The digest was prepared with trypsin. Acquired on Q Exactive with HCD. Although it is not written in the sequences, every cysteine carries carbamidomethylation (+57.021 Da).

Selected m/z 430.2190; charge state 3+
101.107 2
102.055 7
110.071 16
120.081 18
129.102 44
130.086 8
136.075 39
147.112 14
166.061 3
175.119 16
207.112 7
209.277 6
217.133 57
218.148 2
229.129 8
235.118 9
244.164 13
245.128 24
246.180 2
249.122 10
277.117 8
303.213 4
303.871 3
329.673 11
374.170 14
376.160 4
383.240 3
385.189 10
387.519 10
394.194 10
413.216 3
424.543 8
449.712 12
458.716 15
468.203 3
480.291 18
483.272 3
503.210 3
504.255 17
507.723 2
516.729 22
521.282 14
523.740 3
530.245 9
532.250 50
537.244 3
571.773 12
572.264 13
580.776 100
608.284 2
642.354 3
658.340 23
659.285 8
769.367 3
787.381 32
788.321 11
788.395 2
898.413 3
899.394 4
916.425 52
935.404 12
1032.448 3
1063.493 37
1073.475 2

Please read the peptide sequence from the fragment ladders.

The precursor m/z of 430.2190 at charge 3+ translates to a neutral mass of 1287.635 Da.

In the y series, reading runs from the C-terminus and begins at water plus a proton (19.018):
y1 147.112: +128.094 = K
y2 303.213: +156.101 = R
y(n) 521.282: +218.069 = a gap that fits A + M(+15.99), or M + S (order open)
y(n) 658.340: +137.058 = H
y(n) 787.381: +129.041 = E
y(n) 916.425: +129.044 = E
y(n) 1063.493: +147.068 = F
Remaining mass between the last y ion and MH+: 225.15 = a gap that fits K + P (order open)

Reading, N- to C-terminus: <gap 225.15>FEEH<gap 218.069>RK (unresolved stretches are given as masses).

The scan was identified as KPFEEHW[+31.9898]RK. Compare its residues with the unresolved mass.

Gap 225.15 -> KP (225.148)
Gap 218.069 -> W[+31.9898] (218.069)
Whole peptide: calculated 1287.636 Da, measured 1287.635.

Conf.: fairly confident
Explained peaks: 101.107 [a1], 102.055 [imm E], 110.071 [imm H], 120.081 [imm F], 129.102 [y1-H2O], 130.086 [y1-NH3], 147.112 [y1], 217.133 [internal PF-CO], 245.128 [internal PF], 249.122 [internal FE-CO], 277.117 [internal FE], 303.213 [y2], 329.673 [y4++], 374.170 [internal PFE], 385.189 [y5-H2O++], 387.519 [y8+++], 394.194 [y5++], 424.543 [parent-NH3+++], 449.712 [y6-H2O++], 458.716 [y6++], 503.210 [internal PFEE], 504.255 [y3-NH3], 521.282 [y3], 523.740 [y7-NH3++], 532.250 [y7++], 571.773 [b8++], 572.264 [y8-NH3++], 580.776 [y8++], 658.340 [y4], 769.367 [y5-H2O], 787.381 [y5], 898.413 [y6-H2O], 899.394 [y6-NH3], 916.425 [y6], 1063.493 [y7]